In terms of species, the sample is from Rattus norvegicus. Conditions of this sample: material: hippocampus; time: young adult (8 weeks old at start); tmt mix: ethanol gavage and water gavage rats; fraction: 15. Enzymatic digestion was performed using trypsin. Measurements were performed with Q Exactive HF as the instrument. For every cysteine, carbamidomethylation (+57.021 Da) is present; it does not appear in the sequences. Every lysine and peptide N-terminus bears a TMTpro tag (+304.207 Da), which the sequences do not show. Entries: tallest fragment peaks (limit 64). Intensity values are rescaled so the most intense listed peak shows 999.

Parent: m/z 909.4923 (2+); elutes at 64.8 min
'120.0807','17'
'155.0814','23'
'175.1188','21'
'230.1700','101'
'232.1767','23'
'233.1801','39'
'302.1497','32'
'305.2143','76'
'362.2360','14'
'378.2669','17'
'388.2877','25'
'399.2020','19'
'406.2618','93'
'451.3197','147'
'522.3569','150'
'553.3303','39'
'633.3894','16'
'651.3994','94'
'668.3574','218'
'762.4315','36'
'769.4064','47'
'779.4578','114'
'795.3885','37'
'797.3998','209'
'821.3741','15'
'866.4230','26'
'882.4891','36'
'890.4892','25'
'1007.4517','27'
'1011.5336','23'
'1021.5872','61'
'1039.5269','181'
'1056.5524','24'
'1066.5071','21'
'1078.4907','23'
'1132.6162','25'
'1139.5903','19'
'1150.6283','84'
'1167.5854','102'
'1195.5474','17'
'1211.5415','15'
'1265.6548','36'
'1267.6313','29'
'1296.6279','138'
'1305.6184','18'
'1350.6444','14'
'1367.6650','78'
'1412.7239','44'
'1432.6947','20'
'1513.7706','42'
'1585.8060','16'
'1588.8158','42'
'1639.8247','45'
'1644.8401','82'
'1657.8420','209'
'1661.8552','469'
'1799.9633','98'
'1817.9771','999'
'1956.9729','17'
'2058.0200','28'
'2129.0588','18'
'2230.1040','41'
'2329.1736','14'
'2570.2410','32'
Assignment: TFDELEQEAK [99%]
Modifications: only the fixed ones | Formula: C68[13C]14H130N14[15N]4O27 | Calculated mass: 1816.9704 Da | Explained intensity: 64% | Observed mass: 1816.970 Da | Order not shown by the fragments: L5-E6
Peak labels: y1 (451.3197); y2 (522.3569); y3 (651.3994); y4 (779.4578); y6 (1021.5872); y7 (1150.6283); y8 (1265.6548); y9 (1412.7239); b1 (406.2618); b2 (553.3303); b3 (668.3574); b4 (797.3998); b6 (1039.5269); b7 (1167.5854); b8 (1296.6279); b9 (1367.6650); y3-H2O (633.3894); y4-NH3 (762.4315); y5-H2O (890.4892); y7-H2O (1132.6162); b9-NH3 (1350.6444); a1 (378.2669); a4 (769.4064); a6 (1011.5336); a7 (1139.5903); precursor (1817.9771); Imm-F (120.0807); intact tag (305.2143)